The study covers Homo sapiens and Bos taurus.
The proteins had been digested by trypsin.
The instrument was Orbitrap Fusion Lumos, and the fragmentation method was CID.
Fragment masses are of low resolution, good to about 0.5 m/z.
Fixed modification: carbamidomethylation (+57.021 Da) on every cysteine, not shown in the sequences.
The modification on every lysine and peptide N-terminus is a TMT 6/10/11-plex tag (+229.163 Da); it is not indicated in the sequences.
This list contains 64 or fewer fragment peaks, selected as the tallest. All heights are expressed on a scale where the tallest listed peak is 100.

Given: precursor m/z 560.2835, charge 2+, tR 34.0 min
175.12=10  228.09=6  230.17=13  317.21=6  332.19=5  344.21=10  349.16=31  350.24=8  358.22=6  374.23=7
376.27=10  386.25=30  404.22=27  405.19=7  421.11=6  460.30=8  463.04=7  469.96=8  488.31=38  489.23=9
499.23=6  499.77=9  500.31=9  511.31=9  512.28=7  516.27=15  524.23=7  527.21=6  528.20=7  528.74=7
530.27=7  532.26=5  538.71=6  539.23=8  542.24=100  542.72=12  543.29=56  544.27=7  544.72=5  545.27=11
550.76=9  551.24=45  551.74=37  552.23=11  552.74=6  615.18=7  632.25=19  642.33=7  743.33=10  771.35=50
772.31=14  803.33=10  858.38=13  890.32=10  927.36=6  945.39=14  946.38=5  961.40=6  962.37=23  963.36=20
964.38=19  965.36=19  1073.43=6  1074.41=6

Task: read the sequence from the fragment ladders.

With m/z 560.2835 and charge 2+, the precursor has a neutral mass of 1118.552 Da.

y series from the C-terminal end, starting value H2O + H+ (19.018):
y1 175.12: +156.10 = R
y3 349.16: +174.04 = a gap consistent with S + S
y 632.25: +283.09 = tentatively P + W, order unknown
y 803.33: +171.08 = tentatively G + N, order unknown
From the final y ion to the full peptide (MH+): 316.23 = S with the terminal +229.16

b ladder from the N-terminus, baseline proton = 1.007:
b1 317.21: +316.20 = S with the terminal +229.16
b2 374.23: +57.02 = G
b3 488.31: +114.08 = N
b5 642.33: +154.02 = tentatively G + P, order unknown
b6 771.35: +129.02 = E
b7 858.38: +87.03 = S
b8 945.39: +87.01 = S
MH+ - H2O - last b ion: 156.16 = R

Putting the steps together: SGN<gap 154.02>ESSR. This is not a full sequence.

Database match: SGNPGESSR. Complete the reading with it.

The gap of 154.02 is PG, calculated 154.074.
Calculated mass 1118.552 Da; observed 1118.552 Da.

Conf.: 99%
Fragment annotation: 175.12 [y1], 317.21 [b1], 332.19 [y3-NH3], 349.16 [y3], 350.24 [y3 isotope], 374.23 [b2], 460.30 [a3], 488.31 [b3], 489.23 [b3 isotope], 551.24 [prec-H2O^2], 615.18 [y6-NH3], 632.25 [y6], 642.33 [b5], 743.33 [a6], 771.35 [b6], 772.31 [b6 isotope], 803.33 [y8], 858.38 [b7], 927.36 [b8-H2O], 945.39 [b8], 946.38 [b8 isotope]